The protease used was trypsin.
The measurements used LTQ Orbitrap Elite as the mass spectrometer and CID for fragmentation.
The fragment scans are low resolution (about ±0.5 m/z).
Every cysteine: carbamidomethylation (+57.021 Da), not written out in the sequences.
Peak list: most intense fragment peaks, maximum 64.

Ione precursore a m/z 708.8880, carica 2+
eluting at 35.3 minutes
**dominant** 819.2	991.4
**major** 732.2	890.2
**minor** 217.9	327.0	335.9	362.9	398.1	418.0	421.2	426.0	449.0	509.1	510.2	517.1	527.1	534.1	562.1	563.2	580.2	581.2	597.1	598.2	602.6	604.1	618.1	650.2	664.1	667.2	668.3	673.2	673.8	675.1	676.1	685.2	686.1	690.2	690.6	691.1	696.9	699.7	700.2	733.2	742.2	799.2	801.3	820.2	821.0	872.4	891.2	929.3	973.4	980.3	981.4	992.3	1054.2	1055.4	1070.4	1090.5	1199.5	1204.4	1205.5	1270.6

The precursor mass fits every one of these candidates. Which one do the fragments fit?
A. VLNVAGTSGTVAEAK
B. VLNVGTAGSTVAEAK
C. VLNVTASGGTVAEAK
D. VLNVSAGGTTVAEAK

The peptide is VLNVTASGGTVAEAK (C).

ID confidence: 99%
Peaks accounted for:
217.9,y2
327.0,b3
398.1,a4
418.0,y4
426.0,b4
509.1,b5-H2O
517.1,y5
527.1,b5
580.2,b6-H2O
598.2,b6
602.6,y13^2
618.1,y6
650.2,y14-H2O^2
667.2,b7-H2O
675.1,y7
676.1,y7+i
685.2,b7
699.7,precursor-H2O^2
732.2,y8
733.2,y8+i
742.2,b8
799.2,b9
801.3,y9-H2O
819.2,y9
820.2,y9+i
890.2,y10
891.2,y10+i
973.4,y11-H2O
981.4,b11-H2O
991.4,y11
992.3,y11+i
1070.4,b12
1090.5,y12
1199.5,b13
1204.4,y13
1205.5,y13+i
1270.6,b14